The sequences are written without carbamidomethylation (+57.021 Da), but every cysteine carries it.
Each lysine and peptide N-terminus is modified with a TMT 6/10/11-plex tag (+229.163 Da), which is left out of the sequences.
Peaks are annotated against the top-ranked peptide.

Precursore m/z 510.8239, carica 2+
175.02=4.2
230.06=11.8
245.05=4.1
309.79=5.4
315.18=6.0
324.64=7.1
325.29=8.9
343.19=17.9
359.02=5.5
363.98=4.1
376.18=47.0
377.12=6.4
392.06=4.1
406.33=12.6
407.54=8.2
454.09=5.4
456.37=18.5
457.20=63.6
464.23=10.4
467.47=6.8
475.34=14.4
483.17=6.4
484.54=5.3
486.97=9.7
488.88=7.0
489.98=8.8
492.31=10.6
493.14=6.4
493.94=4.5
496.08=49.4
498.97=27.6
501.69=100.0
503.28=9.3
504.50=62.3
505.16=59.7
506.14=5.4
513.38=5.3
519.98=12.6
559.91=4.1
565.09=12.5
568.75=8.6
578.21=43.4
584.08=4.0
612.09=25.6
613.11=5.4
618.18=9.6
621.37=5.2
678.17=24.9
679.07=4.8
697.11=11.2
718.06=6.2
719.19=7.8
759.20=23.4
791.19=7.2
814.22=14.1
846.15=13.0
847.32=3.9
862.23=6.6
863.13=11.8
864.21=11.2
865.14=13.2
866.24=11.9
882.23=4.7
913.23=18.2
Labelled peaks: 175.02 (y1 +R) | 565.09 (y5) | 678.17 (y6 +L) | 343.19 (b1 +L) | 456.37 (b2 +L) | 612.09 (b4 +GV) | 759.20 (b5 +F) | 846.15 (b6 +S) | 245.05 (y2-NH3) | 392.06 (y3-NH3) | 315.18 (a1) | 501.69 (precursor-H2O(2+)) | 613.11 (b4 iso1) | 679.07 (y6 iso1) | 847.32 (b6 iso1)
What it could be:
1. LLGVFSR: 0.95
PTMs: only the fixed ones
Precursor error: +0.2 ppm
Matched intensity: 28%
Backbone bonds with an ion: 5 of 6
Organism: Mus musculus
Neutral mass: 1019.633 Da

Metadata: Taxon: Mus musculus. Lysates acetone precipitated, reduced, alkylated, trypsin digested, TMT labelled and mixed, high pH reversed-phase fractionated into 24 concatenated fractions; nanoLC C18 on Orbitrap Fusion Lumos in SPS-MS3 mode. The digesting enzyme was trypsin. Fragmented by CID. Fragment tolerance: 0.5 m/z.